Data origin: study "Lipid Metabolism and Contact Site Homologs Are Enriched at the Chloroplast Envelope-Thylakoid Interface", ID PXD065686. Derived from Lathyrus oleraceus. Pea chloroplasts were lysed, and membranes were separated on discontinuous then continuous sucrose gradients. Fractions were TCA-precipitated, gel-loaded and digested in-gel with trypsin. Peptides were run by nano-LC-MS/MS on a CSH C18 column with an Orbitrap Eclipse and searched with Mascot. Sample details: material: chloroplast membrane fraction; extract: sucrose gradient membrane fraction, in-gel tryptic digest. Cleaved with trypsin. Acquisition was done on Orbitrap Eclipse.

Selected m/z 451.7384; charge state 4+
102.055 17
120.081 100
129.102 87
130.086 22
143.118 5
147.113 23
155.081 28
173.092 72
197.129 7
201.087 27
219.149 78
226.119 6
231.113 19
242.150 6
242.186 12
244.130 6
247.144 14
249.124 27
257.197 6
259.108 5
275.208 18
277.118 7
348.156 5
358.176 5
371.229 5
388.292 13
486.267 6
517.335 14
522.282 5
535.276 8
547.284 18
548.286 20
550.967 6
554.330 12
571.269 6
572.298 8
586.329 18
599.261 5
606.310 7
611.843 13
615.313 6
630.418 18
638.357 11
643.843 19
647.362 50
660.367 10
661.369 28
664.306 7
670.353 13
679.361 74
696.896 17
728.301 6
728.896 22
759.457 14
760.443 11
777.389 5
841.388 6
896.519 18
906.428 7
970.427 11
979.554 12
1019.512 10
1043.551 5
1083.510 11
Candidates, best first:
#1 AEFVADKM(+15.99)HEIELKK	near certain, 99%
Error: +0.5 ppm; Intensity explained: 76%; From protein: GYF domain-containing protein (KIW84_076767, A0A9D4VXE0); Neutral mass: 1802.924 Da
Identified fragments: {"y1": 147.113, "y2": 275.208, "y3": 388.292, "y4": 517.335, "y5": 630.418, "y6": 759.457, "y7": 896.519, "y8": 1043.551, "y8(2+)": 522.282, "y9(2+)": 586.329, "y10(2+)": 643.843, "y11(2+)": 679.361, "y12(2+)": 728.896, "y12(3+)": 486.267, "b2": 201.087, "b3": 348.156, "y1-H2O": 129.102, "y1-NH3": 130.086, "y2-H2O": 257.197, "y6-H2O(2+)": 371.229, "y8-CH4SO": 979.554, "y9-CH4SO(2+)": 554.330, "y10-CH4SO(2+)": 611.843, "y11-CH4SO(2+)": 647.362, "y11-H2O(2+)": 670.353, "y12-CH4SO(2+)": 696.896, "a2": 173.092, "internal FV-CO": 219.149, "internal LK": 242.186, "internal DK": 244.130, "internal FV": 247.144, "internal EF-CO": 249.124, "internal EF-H2O": 259.108, "internal EF": 277.118, "imm. E": 102.055, "imm. F": 120.081}